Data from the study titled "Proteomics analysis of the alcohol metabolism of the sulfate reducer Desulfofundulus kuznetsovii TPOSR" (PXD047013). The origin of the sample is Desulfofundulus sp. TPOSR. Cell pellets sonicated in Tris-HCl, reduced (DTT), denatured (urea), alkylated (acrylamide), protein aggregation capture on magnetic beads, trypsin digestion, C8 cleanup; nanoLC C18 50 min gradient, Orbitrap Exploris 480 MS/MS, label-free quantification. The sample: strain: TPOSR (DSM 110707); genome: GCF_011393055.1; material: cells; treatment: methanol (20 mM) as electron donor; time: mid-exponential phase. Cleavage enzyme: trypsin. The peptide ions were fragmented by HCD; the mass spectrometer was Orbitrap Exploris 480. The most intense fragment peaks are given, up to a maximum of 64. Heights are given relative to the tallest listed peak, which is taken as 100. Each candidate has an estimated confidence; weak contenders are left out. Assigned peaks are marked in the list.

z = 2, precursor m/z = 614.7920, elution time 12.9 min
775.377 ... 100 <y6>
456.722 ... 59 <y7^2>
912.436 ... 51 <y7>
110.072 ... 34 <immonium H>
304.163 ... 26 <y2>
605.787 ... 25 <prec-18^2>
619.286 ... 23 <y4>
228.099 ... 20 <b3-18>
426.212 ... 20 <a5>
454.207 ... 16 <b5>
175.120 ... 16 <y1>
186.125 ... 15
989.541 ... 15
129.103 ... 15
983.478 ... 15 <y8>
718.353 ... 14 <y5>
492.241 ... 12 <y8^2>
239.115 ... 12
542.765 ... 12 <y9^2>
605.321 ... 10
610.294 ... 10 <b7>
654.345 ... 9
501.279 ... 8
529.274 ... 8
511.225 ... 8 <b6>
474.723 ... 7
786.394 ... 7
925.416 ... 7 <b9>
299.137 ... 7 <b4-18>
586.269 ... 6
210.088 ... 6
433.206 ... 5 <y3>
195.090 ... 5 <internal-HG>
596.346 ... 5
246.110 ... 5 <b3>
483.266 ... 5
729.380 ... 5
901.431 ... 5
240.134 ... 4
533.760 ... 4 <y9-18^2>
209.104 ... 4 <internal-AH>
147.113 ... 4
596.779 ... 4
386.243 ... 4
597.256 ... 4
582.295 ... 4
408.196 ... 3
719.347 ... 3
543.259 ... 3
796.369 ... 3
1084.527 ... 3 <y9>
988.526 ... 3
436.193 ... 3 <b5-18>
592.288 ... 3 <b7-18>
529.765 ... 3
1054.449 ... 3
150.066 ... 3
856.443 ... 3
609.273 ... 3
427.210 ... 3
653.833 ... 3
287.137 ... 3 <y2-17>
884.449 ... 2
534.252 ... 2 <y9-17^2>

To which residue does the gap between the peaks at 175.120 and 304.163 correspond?
A residue mass of 129.043, that of glutamate (E), matches the observed gap of 129.043.

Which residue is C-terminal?
Arginine [R].

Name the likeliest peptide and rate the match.
GSTAHGVWEER - high, 99%